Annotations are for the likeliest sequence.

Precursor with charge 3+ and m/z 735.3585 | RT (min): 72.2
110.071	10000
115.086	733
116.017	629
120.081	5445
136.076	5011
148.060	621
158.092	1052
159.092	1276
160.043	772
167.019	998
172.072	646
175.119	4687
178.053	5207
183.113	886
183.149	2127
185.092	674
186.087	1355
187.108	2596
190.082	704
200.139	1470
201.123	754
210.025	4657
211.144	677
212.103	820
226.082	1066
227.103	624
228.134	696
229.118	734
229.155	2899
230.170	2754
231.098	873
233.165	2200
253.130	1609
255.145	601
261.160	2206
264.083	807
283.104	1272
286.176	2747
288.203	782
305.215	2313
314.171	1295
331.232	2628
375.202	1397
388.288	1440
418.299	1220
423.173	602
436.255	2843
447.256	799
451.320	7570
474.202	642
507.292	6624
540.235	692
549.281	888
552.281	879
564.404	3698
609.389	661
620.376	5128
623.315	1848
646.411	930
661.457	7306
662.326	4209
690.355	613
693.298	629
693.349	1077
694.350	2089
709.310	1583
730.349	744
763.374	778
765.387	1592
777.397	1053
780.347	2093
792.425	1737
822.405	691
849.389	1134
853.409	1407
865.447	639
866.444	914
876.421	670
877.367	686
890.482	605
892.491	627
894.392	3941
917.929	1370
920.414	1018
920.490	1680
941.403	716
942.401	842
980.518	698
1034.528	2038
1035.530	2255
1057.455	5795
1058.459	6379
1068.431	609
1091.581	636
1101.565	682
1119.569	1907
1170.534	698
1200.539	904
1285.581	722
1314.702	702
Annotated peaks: 136.076 imm(Y); 158.092 y1-NH3; 175.119 y1; 288.203 y2; 305.215 intact tag; 436.255 b1; 507.292 b2; 549.281 y4; 620.376 b3; 709.310 y5; 780.347 y6; 792.425 b5; 849.389 y14++; 877.367 y7-NH3; 892.491 a6; 894.392 y7; 920.490 b6; 1034.528 b7; 1035.530 b7 isotope; 1057.455 y8; 1058.459 y8 isotope; 1170.534 y9
Assignment: (+304.21)-MALDGQNIYNAC(+57.02)C(+57.02)TLR [99%]
PTMs: a TMTpro tag on the N-terminus, carbamidomethylation on C12 and carbamidomethylation on C13; Elemental formula: C85[13C]7H151N25[15N]2O29S3; Mass error: +1.3 ppm; Intensity explained: 32%; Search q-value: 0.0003; From protein: Polypyrimidine tract-binding protein 3 (Ptbp3, Q8BHD7); Position in protein: 208-223; Precursor neutral mass: 2203.054 Da; Residues whose order the peaks leave open: D4-G5, C13-T14

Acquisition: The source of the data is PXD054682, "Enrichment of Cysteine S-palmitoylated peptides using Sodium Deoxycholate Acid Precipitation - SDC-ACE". The study covers Acyrthosiphon pisum and Mus musculus. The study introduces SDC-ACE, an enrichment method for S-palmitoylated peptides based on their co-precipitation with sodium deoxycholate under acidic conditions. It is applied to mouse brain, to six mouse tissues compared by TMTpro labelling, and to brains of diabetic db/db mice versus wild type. The sample: material: tissue membrane protein fraction (pooled TMT mix of six tissues); tmt channels: kidney, heart, brain, liver, brown adipose tissue, white adipose tissue (2 replicates each), tissue mixture; extract: SDC-ACE enriched de-palmitoylated peptides; method: TMTpro labelling, high pH RP fractionation, Orbitrap Exploris 480, HCD; fraction: high pH fraction 05. Enzymatic digestion was performed using trypsin. Note that fragmentation was by HCD.